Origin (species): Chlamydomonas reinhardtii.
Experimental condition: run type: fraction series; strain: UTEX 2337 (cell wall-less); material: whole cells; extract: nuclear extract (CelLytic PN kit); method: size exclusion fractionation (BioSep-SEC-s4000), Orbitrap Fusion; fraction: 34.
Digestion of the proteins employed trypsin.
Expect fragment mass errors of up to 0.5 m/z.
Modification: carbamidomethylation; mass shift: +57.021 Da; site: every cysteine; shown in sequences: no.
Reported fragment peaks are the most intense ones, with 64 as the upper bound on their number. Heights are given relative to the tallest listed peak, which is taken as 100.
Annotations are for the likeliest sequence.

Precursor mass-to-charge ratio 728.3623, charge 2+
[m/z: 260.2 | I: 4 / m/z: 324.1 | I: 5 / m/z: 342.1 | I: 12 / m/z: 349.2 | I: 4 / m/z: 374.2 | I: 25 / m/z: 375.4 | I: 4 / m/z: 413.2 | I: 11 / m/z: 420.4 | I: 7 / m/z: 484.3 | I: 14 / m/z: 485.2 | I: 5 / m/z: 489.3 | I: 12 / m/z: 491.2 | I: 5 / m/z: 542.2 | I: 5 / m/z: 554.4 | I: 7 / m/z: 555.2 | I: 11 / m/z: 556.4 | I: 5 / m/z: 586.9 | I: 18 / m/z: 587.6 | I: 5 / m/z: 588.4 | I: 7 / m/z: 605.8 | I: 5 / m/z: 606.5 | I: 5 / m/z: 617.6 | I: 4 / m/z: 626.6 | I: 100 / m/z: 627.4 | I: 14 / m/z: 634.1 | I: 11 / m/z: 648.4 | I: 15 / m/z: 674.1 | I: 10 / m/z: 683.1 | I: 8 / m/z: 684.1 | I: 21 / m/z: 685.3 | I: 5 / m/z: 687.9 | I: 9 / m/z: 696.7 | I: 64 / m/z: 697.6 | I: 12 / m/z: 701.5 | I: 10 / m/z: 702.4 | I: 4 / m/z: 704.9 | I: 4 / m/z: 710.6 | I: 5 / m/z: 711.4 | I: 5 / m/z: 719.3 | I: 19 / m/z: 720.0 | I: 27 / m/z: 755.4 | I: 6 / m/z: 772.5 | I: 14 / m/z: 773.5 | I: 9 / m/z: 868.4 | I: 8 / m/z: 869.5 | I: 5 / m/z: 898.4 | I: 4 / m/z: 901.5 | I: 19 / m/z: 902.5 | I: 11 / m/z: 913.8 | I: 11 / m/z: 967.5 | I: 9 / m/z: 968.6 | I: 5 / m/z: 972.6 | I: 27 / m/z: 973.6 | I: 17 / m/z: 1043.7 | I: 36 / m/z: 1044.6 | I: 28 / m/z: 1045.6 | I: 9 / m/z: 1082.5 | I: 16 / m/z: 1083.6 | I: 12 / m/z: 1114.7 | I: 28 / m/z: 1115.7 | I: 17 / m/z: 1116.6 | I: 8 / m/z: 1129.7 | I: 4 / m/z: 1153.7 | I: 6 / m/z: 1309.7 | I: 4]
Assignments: 626.6: y13 2+; 1043.7: y11; 1044.6: y11 isotope; 1114.7: y12; 972.6: y10; 374.2: y4; 719.3: precursor-H2O 2+; 901.5: y9; 1115.7: y12 isotope; 973.6: y10 isotope; 1082.5: b11; 484.3: b5; 772.5: y8; 489.3: y5; 342.1: b3; 1083.6: b11 isotope; 413.2: b4; 902.5: y9 isotope; 555.2: b6; 701.5: y7; 967.5: b10; 773.5: y8 isotope; 868.4: b9; 588.4: y6; 1153.7: b12; 755.4: b8; 485.2: b5 isotope; 968.6: b10 isotope; 869.5: b9 isotope; 556.4: b6 isotope; 324.1: b3-H2O; 1309.7: b14; 375.4: y4 isotope; 702.4: y7 isotope
Likeliest peptide: M(ox)GHAAAEALVDAGVK
Match confidence: confident
PTMs: oxidation on M1 | Formula: C61H102N18O21S | Mass error: -6.0 ppm | Share of listed intensity explained: 62% | Cleavages seen: 12 of 14 | Protein's organism: Chlamydomonas reinhardtii | Precursor neutral mass: 1454.710 Da